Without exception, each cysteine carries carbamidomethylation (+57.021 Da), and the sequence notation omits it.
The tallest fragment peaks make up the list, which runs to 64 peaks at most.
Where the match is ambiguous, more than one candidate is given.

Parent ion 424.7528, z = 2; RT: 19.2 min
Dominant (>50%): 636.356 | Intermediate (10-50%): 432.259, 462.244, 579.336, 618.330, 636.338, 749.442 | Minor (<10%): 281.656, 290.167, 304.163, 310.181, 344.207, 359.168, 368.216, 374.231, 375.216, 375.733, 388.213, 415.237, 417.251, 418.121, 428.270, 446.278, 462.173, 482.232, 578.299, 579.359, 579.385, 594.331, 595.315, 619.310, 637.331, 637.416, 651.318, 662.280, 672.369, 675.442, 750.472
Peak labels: 749.44 is y6, 432.26 is y3, 618.33 is y5-H2O, 636.34 is y5, 579.34 is y4, 415.24 is y3-NH3, 281.66 is y4-NH3^2+, 375.22 is y6^2+, 446.28 is internal-LGFK, 304.16 is y2, 290.17 is y4^2+, 619.31 is y5-NH3, 417.25 is b4
Best match: VLGFKER
Estimated confidence: confident
PTMs: none | Chemical formula: C39H65N11O10 | Calculated mass: 847.4916 Da | Precursor error: -0.6 ppm | Backbone bonds with an ion: 5 of 6 | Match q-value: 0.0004 | Precursor neutral mass: 847.491 Da

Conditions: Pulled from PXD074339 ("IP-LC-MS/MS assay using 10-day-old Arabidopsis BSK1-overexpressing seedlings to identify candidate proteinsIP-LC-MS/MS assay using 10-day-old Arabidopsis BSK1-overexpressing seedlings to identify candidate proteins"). The sample was obtained from Arabidopsis thaliana. The proteins underwent trypsin digestion. Setup: timsTOF Pro, CID.